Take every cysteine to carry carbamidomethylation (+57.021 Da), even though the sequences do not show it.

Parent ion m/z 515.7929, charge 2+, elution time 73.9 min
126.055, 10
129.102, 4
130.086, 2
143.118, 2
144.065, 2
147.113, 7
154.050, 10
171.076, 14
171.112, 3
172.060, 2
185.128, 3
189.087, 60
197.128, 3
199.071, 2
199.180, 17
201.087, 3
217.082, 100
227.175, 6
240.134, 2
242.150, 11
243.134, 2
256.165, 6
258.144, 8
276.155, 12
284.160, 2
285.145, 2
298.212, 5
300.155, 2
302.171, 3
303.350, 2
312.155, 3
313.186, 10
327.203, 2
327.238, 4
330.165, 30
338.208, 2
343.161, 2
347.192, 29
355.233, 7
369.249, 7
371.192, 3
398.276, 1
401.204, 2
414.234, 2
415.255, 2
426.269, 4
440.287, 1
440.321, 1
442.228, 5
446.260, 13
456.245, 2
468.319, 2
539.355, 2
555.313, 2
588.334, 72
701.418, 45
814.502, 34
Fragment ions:
y1 +K	147.113
y2 +E	276.155
y3 +A	347.192
y4 +V	446.260
y6 +AA	588.334
y7 +I	701.418
y8 +L	814.502
b2 +SE	217.082
b3 +L	330.165
y1-H2O	129.102
y1-NH3	130.086
y2-H2O	258.144
b2-H2O	199.071
b3-H2O	312.155
a2	189.087
a3	302.171
internal-AV-CO	143.118
internal-AV	171.112
internal-IA	185.128
internal-LI-CO	199.180
internal-AE	201.087
internal-LI	227.175
internal-AAV	242.150
internal-EL	243.134
internal-IAA	256.165
internal-LIA	298.212
internal-VAE	300.155
internal-AAVA	313.186
internal-IAAV	355.233
internal-LIAA	369.249
internal-AVAE	371.192
Peptide matches:
#1 SELIAAVAEK (prob. 99%)
Formula: C45H79N11O16
Explained intensity: 86%
Backbone bonds with an ion: 7 of 9
Protein match: Non-specific DNA-binding protein (NAMH_1094, B9LA34)
Residues: 4-13
Stretches of unproven order: S1-E2

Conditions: Source organism: Nautilia sp. PV-1. Cells lysed in Laemmli buffer with sonication and urea, SDS-PAGE gel bands trypsin-digested, peptides desalted on a precolumn and separated on a 75 µm nano column; label-free spectral counting on Q Exactive HF with nanoelectrospray. Sample details: strain: PV-1; material: cells; genome: NZ_CP026530. Digestion was done with trypsin. These spectra were measured on Q Exactive HF.